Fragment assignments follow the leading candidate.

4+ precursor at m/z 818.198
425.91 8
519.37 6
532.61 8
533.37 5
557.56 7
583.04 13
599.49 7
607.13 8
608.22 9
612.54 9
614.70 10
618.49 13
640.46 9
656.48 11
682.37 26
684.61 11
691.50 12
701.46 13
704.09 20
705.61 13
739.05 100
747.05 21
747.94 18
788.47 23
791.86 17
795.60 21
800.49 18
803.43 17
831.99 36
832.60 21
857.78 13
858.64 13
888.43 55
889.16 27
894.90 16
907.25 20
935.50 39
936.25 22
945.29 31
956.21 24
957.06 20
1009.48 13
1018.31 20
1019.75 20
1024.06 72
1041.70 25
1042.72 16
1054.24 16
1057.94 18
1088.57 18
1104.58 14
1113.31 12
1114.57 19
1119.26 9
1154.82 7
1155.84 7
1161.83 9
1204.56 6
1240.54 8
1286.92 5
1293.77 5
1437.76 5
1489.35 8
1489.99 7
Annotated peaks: {"y11++": 618.49, "y14++ +VLQ": 788.47, "y15++ +S": 831.99, "y16++ +L": 888.43, "y17++ +L": 945.29, "y19++ +SM": 1054.24, "y29+++": 1024.06, "b14++": 691.50, "b20++": 1018.31, "b25++": 1286.92, "y12++ or b14-H2O++": 682.37, "y13++ or b15-H2O++": 739.05}
Best hit: TVGSLPSHDGLVSMLLSVLQAPVRNFAYAVK
Chance of being right: 99%
Mods: none
Theoretical neutral mass: 3268.7642 Da
Explained intensity: 36%
Bonds covered: 8 of 30
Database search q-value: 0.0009
From protein: Large ribosomal subunit protein uL10 (rplJ, A6QEJ1)
Position in protein: 125-155
Organism: Staphylococcus aureus
Observed mass: 3268.763 Da

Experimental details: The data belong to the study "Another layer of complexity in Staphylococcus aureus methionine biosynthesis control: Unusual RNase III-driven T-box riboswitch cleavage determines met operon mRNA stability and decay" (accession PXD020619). Species sampled: Staphylococcus aureus subsp. aureus str. Newman. Sample conditions: strain: Newman; material: cells; medium: chemically defined medium without methionine; treatment: methionine addition after methionine deprivation; dose: 10 mM methionine. Protein digestion was performed with trypsin. Expect fragment mass errors of up to 0.5 m/z.